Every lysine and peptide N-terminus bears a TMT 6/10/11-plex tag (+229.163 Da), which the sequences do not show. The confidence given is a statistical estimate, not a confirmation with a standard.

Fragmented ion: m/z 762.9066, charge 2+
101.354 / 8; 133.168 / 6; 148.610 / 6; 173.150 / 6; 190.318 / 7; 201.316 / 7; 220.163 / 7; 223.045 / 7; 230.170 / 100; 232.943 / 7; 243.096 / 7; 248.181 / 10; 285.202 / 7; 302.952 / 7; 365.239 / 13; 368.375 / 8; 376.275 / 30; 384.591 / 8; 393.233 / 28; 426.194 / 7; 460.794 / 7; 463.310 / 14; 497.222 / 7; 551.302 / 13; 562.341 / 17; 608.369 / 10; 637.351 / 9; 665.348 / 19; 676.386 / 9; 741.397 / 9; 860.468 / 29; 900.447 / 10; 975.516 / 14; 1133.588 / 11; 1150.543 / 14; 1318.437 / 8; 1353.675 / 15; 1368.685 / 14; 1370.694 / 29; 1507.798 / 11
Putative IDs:
1. YGTNPSNGEK, 99%
PTMs: only the fixed ones
Mass error: +0.1 ppm
Matched intensity: 48%
Cleavages seen: 6 of 9
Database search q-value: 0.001
Peak assignments:
  376.28 y1
  562.34 y3
  676.39 y4
  860.47 y6
  393.23 b1
  551.30 b3
  665.35 b4
  365.24 a1
  637.35 a4
  230.17 whole tag

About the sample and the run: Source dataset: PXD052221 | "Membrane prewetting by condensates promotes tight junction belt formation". The sample originates from Canis lupus familiaris. Sample conditions: strain: MDCK-II. Proteolysis was carried out with trypsin. Instrument = Orbitrap Fusion Lumos.